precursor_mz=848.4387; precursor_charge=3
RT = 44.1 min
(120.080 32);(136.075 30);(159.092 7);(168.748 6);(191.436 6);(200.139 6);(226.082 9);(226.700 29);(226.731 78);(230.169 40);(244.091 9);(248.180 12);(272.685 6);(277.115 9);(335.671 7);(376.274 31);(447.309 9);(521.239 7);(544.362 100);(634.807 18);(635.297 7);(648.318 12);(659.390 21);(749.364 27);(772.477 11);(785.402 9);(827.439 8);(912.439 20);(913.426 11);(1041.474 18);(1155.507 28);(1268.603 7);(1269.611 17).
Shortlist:
  [TMT6plex]-AMTDTYENLFEAGVIDPAK[TMT6plex], probability 99%
Modifications: a TMT 6/10/11-plex tag on the N-terminus and a TMT 6/10/11-plex tag on K19 | Precursor mass error: -3.5 ppm | Intensity explained: 66% | Cleavages seen: 11 of 18 | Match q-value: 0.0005 | Neutral mass: 2542.294 Da | Specificity: one end was not made by the enzyme | Order not shown by the fragments: A1-D4, F10-V14
Interpreted peaks:
ion	m/z
y1	376.27
y2	447.31
y3	544.36
y3(2+)	272.69
y4	659.39
y5	772.48
b4	648.32
b5	749.36
b6	912.44
b7	1041.47
b8	1155.51
b9	1268.60
int. EN-18	226.08
int. EN	244.09
int. FE	277.12
F immonium	120.08
Y immonium	136.08
cleaved tag	230.17
b6 isotope	913.43

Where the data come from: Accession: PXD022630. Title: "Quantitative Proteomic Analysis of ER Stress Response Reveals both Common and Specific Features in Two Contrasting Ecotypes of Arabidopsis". Sample: Arabidopsis thaliana. Sample details: material: whole seedlings. For digestion, trypsin was used. MS2 spectra: HCD, acquired on Q Exactive.